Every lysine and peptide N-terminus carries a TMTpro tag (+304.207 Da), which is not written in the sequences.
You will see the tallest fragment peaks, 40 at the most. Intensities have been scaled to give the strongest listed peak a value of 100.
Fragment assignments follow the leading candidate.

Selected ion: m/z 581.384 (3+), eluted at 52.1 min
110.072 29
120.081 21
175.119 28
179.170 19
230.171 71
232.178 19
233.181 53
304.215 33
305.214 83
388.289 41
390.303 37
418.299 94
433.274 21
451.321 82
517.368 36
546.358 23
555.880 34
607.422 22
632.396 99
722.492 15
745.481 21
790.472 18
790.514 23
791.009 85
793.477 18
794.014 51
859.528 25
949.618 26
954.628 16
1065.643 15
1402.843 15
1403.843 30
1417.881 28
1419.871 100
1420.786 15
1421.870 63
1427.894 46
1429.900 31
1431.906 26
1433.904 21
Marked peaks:
632.396,b3
418.299,b1
305.214,intact tag
451.321,y1
390.303,a1
517.368,b2
555.880,y4²⁺
859.528,b5
745.481,b4
Peptide call: LVDLNKK - 99%
Mods: only the fixed ones
Calculated monoisotopic mass: 1741.1283 Da
Matched intensity: 33%
Bonds covered: 6 of 6
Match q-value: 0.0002
Measured neutral mass: 1741.130 Da
Order not fixed by the main ion series: none

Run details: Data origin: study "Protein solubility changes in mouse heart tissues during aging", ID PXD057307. Biological source: Mus musculus. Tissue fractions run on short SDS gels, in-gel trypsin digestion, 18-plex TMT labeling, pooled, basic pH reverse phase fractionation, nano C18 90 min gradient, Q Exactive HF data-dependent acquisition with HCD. Sample details: material: heart tissue; fraction: 40. Digested with trypsin. Spectra were acquired by HCD fragmentation; the instrument was Q Exactive HF.